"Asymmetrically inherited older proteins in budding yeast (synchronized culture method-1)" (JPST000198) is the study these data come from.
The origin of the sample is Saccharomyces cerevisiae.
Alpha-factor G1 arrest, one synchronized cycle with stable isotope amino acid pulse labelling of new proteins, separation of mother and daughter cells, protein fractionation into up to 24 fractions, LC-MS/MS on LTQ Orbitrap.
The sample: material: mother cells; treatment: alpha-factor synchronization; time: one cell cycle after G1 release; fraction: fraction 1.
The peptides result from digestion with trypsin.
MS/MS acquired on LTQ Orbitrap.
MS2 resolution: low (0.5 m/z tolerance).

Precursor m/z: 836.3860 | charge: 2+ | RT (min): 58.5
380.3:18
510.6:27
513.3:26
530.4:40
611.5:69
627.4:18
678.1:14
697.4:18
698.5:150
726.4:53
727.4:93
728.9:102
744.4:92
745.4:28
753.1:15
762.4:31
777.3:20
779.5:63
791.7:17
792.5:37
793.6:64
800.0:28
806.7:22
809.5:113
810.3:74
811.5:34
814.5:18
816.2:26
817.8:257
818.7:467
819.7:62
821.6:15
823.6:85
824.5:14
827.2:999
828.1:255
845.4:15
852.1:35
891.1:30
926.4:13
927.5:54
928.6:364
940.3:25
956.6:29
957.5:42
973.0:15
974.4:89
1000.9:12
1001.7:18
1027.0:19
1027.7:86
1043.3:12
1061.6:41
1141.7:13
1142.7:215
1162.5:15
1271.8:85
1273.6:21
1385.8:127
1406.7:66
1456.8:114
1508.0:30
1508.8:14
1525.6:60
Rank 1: NTANEDVTESTEDLK[+6.0201] (99%)
Modified residues: a heavy SILAC label on K15; Molecular formula: C60[13C]6H108N18O32; Calculated monoisotopic mass: 1670.7578 Da; Intensity explained: 62%; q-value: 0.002; From protein: Late secretory pathway protein AVL9 (AVL9, Q12500); Position in protein: 551-565; Protein's organism: Saccharomyces cerevisiae; Precursor neutral mass: 1670.757 Da
Peak labels:
510.6: y4
611.5: y5
698.5: y6
928.6: y8
1027.7: y9
1142.7: y10
1271.8: y11
1385.8: y12
1456.8: y13
728.9: y13^2
779.5: y14^2
530.4: b5
744.4: b7
974.4: b9
1061.6: b10
1406.7: b13
809.5: y7-18
513.3: b5-17
627.4: b6-18
726.4: b7-18
727.4: b7-17
956.6: b9-18
957.5: b9-17
1273.6: b12-18
827.2: precursor-18^2
745.4: b7 iso1